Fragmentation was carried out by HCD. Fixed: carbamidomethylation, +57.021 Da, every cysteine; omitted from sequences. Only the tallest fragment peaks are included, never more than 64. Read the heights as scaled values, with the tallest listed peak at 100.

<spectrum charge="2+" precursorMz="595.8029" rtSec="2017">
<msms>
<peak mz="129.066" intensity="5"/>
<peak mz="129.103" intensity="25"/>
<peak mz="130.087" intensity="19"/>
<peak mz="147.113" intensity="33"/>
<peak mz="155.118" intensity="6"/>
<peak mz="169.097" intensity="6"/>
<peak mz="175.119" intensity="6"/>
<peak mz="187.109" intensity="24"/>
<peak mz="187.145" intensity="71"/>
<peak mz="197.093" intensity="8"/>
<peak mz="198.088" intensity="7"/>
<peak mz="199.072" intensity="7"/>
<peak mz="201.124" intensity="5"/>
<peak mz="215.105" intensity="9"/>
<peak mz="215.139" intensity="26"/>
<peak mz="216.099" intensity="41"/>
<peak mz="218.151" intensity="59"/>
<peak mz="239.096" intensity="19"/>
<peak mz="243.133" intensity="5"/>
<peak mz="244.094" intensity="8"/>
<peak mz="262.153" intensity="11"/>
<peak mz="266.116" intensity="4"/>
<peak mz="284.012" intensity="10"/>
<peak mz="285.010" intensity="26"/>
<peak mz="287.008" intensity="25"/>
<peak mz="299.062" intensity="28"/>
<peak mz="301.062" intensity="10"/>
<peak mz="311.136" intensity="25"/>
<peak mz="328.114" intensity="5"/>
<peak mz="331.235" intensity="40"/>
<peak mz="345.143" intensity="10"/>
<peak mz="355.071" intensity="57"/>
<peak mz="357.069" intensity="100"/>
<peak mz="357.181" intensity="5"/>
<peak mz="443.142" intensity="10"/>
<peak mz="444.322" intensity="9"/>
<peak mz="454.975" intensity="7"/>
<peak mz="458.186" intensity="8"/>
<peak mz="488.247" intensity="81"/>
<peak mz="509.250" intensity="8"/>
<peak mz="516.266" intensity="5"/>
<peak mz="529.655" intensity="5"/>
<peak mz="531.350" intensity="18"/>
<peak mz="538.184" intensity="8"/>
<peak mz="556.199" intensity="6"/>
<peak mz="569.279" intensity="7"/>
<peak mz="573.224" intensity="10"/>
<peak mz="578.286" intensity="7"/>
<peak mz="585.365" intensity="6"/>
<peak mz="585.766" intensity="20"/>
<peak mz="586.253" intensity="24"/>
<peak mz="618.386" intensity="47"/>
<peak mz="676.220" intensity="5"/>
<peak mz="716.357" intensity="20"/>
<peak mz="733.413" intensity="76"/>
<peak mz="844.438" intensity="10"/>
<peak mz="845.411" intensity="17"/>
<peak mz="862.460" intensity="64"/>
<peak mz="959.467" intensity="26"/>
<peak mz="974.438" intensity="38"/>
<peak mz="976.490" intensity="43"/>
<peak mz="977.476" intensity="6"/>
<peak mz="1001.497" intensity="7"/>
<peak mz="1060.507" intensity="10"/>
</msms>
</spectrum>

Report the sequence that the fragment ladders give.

The precursor sits at m/z 595.8029 with charge 2+, so the neutral mass is 1189.591 Da.

y ions: C-terminus first, starting mass water plus a proton (19.018):
y1 147.113: +128.095 = K
y2 218.151: +71.038 = A
y3 331.235: +113.084 = L/I
y4 444.322: +113.087 = L/I
y5 531.350: +87.028 = S
y6 618.386: +87.036 = S
y7 733.413: +115.027 = D
y8 862.460: +129.047 = E
y9 976.490: +114.030 = N
Gap from the last y ion to MH+: 214.11 = a gap consistent with D + V

The b series is read from the N-terminus and starts from a proton (1.007):
b2 215.105: +214.098 = a gap consistent with D + V
b4 458.186: +243.081 = a gap consistent with D + Q, or E + N, or G + W
b5 573.224: +115.038 = D

These steps get as far as [214.098 Da]NEDSSLLAK, leaving the gaps open. L = Leu or Ile.

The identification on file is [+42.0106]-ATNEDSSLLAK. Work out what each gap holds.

214.098: [+42.0106]-AT, 214.095 by calculation
The whole peptide comes to 1189.583 Da, against 1189.591 measured.

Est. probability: 99%
Peak assignments: 129.10: y1-H2O, 130.09: y1-NH3, 147.11: y1, 187.11: a2, 197.09: b2-H2O, 198.09: int(TN-H2O), 201.12: y2-NH3, 215.11: b2, 216.10: int(TN), 218.15: y2, 244.09: int(NE), 311.14: b3-H2O, 331.24: y3, 345.14: int(TNE), 444.32: y4, 458.19: b4, 531.35: y5, 556.20: b5-NH3, 573.22: b5, 618.39: y6, 733.41: y7, 844.44: y8-H2O, 845.41: y8-NH3, 862.46: y8, 959.47: y9-NH3, 976.49: y9, 1060.51: y10-NH3